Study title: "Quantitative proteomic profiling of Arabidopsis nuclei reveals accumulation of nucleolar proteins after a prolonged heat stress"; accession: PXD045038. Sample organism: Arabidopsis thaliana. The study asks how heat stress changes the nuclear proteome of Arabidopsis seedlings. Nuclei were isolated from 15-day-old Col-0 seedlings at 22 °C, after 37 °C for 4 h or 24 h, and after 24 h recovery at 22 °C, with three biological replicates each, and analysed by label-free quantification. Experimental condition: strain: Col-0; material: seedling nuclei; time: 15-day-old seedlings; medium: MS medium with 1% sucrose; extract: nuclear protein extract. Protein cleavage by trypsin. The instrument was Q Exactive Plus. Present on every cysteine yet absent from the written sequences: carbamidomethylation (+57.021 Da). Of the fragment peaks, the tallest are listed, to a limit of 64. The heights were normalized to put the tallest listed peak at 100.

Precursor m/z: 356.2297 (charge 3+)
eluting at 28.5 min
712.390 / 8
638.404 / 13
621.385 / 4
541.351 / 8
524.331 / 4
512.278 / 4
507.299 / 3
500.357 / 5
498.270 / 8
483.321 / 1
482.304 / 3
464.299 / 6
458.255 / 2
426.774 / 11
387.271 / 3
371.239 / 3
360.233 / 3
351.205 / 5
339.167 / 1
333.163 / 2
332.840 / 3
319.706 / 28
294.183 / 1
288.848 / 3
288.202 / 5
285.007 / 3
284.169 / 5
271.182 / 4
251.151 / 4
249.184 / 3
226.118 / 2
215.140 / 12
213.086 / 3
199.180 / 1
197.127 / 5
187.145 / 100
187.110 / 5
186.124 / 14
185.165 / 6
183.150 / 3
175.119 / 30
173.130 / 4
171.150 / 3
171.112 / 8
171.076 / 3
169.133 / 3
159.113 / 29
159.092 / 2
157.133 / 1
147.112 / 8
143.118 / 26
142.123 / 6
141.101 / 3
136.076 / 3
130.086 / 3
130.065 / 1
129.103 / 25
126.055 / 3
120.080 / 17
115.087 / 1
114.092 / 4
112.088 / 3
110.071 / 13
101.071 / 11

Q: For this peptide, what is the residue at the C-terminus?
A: That is arginine (R).

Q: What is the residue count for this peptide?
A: Peptide length = 9 residues.

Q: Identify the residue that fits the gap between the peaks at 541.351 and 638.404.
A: The gap is 97.053, which matches proline (P), residue mass 97.053.

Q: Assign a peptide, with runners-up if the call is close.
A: {"TITLPPLRR": "near certain"}

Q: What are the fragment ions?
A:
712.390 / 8 [?]
638.404 / 13 [y5]
621.385 / 4 [y5-NH3]
541.351 / 8 [y4]
524.331 / 4 [y4-NH3]
512.278 / 4 [?]
507.299 / 3 [?]
500.357 / 5 [?]
498.270 / 8 [?]
483.321 / 1 [y8++]
482.304 / 3 [?]
464.299 / 6 [internal PPLR]
458.255 / 2 [?]
426.774 / 11 [y7++]
387.271 / 3 [?]
371.239 / 3 [?]
360.233 / 3 [?]
351.205 / 5 [?]
339.167 / 1 [?]
333.163 / 2 [?]
332.840 / 3 [?]
319.706 / 28 [y5++]
294.183 / 1 [?]
288.848 / 3 [?]
288.202 / 5 [?]
285.007 / 3 [?]
284.169 / 5 [?]
271.182 / 4 [y4++]
251.151 / 4 [?]
249.184 / 3 [?]
226.118 / 2 [?]
215.140 / 12 [b2]
213.086 / 3 [?]
199.180 / 1 [?]
197.127 / 5 [b2-H2O]
187.145 / 100 [a2]
187.110 / 5 [?]
186.124 / 14 [?]
185.165 / 6 [?]
183.150 / 3 [?]
175.119 / 30 [y1]
173.130 / 4 [?]
171.150 / 3 [?]
171.112 / 8 [?]
171.076 / 3 [?]
169.133 / 3 [?]
159.113 / 29 [?]
159.092 / 2 [?]
157.133 / 1 [?]
147.112 / 8 [?]
143.118 / 26 [?]
142.123 / 6 [?]
141.101 / 3 [?]
136.076 / 3 [?]
130.086 / 3 [?]
130.065 / 1 [?]
129.103 / 25 [?]
126.055 / 3 [?]
120.080 / 17 [?]
115.087 / 1 [?]
114.092 / 4 [?]
112.088 / 3 [Imm-R-NH3]
110.071 / 13 [?]
101.071 / 11 [?]

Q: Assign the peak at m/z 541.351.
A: That peak, m/z 541.351, is y4: the last 4 residues (PLRR), charge 1+.